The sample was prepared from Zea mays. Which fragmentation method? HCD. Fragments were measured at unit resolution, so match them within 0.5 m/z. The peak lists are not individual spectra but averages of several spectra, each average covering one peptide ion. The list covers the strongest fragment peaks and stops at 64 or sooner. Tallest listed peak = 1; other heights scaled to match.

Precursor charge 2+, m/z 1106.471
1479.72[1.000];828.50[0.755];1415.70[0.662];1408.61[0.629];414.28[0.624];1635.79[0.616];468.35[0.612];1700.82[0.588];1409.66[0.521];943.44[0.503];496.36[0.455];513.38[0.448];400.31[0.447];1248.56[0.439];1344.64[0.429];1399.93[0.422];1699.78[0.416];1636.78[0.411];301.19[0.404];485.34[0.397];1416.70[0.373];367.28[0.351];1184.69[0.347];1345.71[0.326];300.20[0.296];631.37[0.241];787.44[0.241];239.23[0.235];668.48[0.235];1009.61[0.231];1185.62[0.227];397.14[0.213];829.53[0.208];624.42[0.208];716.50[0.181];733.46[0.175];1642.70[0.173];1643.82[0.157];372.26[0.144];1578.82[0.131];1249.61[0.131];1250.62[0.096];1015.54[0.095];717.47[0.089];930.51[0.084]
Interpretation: LADNVGYAC(+57.02)SM(+15.99)ADC(+57.02)TSLGYK
Match confidence: 99%
Chemical formula: C91H142N24O34S3
Theoretical neutral mass: 2210.9282 Da
Matched intensity: 54%
Cleavages seen: 11 of 19
Order taken from the database: L1-D3, S10-A12, T15-L17, G18-K20
Peak identities:
y3	367.28
y6	668.48
y7	828.50
y8	943.44
y11	1248.56
y12	1408.61
y13	1479.72
y14	1642.70
y15	1699.78
b3	300.20
b4	414.28
b5	513.38
b7	733.46
b4-NH3	397.14
b5-NH3	496.36
b7-NH3	716.50
b8-NH3	787.44
a5	485.34
b7-NH3 iso1	717.47
y7 iso1	829.53
y11 iso1	1249.61
y12 iso1	1409.66
y14 iso1	1643.82